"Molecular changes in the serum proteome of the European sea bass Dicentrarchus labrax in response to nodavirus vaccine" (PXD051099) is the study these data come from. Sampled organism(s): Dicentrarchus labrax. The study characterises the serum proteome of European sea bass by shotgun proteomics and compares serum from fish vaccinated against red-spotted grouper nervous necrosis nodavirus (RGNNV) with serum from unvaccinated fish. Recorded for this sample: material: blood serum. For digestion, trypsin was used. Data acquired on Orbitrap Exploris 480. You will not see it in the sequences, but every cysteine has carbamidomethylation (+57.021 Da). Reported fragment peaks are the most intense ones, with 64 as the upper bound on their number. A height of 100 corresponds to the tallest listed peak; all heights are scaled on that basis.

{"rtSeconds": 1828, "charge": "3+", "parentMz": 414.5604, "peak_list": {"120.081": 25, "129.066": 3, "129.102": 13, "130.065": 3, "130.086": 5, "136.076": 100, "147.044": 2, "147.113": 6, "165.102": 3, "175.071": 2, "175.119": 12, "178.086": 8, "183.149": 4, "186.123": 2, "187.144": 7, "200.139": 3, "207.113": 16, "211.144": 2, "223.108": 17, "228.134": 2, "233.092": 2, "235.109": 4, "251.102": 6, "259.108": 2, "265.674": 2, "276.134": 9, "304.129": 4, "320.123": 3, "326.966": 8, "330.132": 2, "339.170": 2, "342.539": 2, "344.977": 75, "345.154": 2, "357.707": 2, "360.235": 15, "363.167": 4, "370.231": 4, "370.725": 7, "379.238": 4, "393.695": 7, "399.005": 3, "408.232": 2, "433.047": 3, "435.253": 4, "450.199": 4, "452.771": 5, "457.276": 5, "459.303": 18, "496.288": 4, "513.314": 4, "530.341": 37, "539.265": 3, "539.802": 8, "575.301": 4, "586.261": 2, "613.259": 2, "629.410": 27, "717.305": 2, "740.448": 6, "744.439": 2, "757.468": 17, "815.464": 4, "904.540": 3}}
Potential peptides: {"YSSFQVAVGKR": "very high, 99%"}
Modifications: none
Molecular formula: C56H88N16O16
Monoisotopic mass: 1240.6564 Da
Precursor error: +2.4 ppm
Matched intensity: 65%
Bond coverage: 9 of 10
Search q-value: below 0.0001
Protein match: Protein Z, vitamin K-dependent plasma glycoprotein a (proza, A0A8C4GXA1)
Protein positions: 239-249
Fragment ions: 120.081 = immonium F | 136.076 = immonium Y | 175.071 = int. SS | 175.119 = y1 | 186.123 = int. GK | 200.139 = int. QV-CO | 207.113 = int. SF-CO | 223.108 = a2 | 228.134 = int. QV | 233.092 = b2-H2O | 235.109 = int. SF | 251.102 = b2 | 265.674 = y5++ | 276.134 = int. FQ | 320.123 = b3-H2O | 345.154 = int. SFQ-H2O | 360.235 = y3 | 363.167 = int. SFQ | 370.725 = y7-NH3++ | 379.238 = y7++ | 450.199 = int. SSFQ | 452.771 = y8++ | 459.303 = y4 | 496.288 = y9++ | 513.314 = y5-NH3 | 530.341 = y5 | 539.802 = y10++ | 613.259 = b5 | 629.410 = y6 | 740.448 = y7-NH3 | 757.468 = y7 | 904.540 = y8